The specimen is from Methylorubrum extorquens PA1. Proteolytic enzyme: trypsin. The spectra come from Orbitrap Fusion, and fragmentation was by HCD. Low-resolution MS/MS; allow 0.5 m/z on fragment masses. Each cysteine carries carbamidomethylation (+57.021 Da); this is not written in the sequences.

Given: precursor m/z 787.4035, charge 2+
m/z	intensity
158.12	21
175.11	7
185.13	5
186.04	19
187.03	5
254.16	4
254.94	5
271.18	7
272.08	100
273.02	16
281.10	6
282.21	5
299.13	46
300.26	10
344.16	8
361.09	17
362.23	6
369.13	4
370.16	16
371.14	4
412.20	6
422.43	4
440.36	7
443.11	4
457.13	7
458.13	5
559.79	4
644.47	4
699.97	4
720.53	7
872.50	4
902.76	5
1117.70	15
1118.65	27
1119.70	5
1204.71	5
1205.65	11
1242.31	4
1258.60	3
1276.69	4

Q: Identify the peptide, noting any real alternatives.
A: NALASPATQYVADPR (prob. 99%)

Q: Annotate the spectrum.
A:
  158.12 a2 or y1-NH3
  175.11 y1
  186.04 b2
  254.16 y2-H2O
  271.18 a3
  272.08 y2
  281.10 b3-H2O
  299.13 b3
  369.13 y3-H2O
  370.16 b4
  371.14 b4 iso1
  457.13 b5
  720.53 y6
  1117.70 y10
  1204.71 y11
  1258.60 y12-NH3

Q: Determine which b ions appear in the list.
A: b2, b3, b4 and b5.

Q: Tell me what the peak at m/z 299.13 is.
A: m/z 299.13 is identified as b3, representing the first 3 residues (NAL), charge 1+.